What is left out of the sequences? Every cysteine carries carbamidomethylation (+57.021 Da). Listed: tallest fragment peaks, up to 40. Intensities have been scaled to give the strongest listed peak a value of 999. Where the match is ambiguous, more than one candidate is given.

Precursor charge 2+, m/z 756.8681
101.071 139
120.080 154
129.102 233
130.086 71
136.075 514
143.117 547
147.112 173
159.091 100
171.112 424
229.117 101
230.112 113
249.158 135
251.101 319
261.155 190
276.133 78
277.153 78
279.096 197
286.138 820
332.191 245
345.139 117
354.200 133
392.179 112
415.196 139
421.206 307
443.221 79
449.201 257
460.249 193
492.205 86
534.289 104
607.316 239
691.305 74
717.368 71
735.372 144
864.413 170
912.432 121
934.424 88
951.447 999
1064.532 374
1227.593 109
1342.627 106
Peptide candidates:
1. GLDYLSEQFQANK	secure
PTMs: none; Precursor error: -2.6 ppm; Share of listed intensity explained: 90%; Neutral mass: 1511.722 Da; Residues the ladder does not order: G1-L2
What each peak is: 147.112 [y(1)], 261.155 [y(2)], 332.191 [y(3)], 460.249 [y(4)], 607.316 [y(5)], 735.372 [y(6)], 864.413 [y(7)], 951.447 [y(8)], 1064.532 [y(9)], 1227.593 [y(10)], 1342.627 [y(11)], 171.112 [b(2)], 286.138 [b(3)], 449.201 [b(4)], 129.102 [y(1)-H2O], 130.086 [y(1)-NH3], 443.221 [y(4)-NH3], 934.424 [y(8)-NH3], 143.117 [a(2)], 421.206 [a(4)], 229.117 [LD internal], 249.158 [YL-CO internal], 251.101 [DY-CO internal], 276.133 [QF internal], 277.153 [YL internal], 279.096 [DY internal], 345.139 [SEQ internal], 392.179 [LDY internal], 492.205 [SEQF internal], 101.071 [Q immonium], 120.080 [F immonium], 136.075 [Y immonium]

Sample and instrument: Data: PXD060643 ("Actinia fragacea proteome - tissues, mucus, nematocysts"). The biological source of the sample is Actinia fragacea. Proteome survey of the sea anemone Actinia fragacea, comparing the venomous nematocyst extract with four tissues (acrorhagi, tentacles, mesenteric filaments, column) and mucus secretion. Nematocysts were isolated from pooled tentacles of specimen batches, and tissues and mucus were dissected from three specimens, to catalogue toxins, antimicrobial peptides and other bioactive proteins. Sample conditions: extract: SDT buffer protein extract, trypsin digest. Peptides were produced with trypsin as the protease. The instrument in this experiment was Q Exactive HF; ions were fragmented by HCD.